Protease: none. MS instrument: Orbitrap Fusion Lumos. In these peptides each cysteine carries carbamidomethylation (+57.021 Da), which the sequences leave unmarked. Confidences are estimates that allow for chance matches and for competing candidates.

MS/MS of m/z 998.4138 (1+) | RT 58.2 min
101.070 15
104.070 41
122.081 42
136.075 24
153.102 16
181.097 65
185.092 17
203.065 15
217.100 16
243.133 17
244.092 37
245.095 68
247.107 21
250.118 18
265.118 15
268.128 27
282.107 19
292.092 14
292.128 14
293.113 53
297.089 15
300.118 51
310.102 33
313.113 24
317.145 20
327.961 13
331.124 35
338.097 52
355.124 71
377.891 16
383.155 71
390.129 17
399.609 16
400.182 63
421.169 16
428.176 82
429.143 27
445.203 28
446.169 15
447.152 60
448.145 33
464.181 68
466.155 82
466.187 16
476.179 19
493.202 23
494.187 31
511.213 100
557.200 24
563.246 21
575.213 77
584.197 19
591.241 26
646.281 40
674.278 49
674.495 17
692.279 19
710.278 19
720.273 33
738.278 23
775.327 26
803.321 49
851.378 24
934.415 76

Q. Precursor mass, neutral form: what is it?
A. 997.407 Da, calculated as (m/z − 1.00728) × 1.

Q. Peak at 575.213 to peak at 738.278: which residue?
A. Observed 163.065, residue mass 163.063, matched to tyrosine (Y).

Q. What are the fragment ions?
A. 851.378 [y7]; 245.095 [b2 +M[Oxidation]P]; 447.152 [b4 +SD]; 575.213 [b5 +Q]; 738.278 [b6 +Y]; 243.133 [y2-H2O]; 181.097 [b2-CH4SO]; 268.128 [b3-CH4SO]; 383.155 [b4-CH4SO]; 429.143 [b4-H2O]; 511.213 [b5-CH4SO]; 557.200 [b5-H2O]; 674.278 [b6-CH4SO]; 803.321 [b7-CH4SO]; 217.100 [a2]; 710.278 [a6]; 934.415 [precursor-CH4SO]; 101.070 [imm(Q)]; 136.075 [imm(Y)]

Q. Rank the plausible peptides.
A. M[Oxidation]PSDQYEL, probability 0.99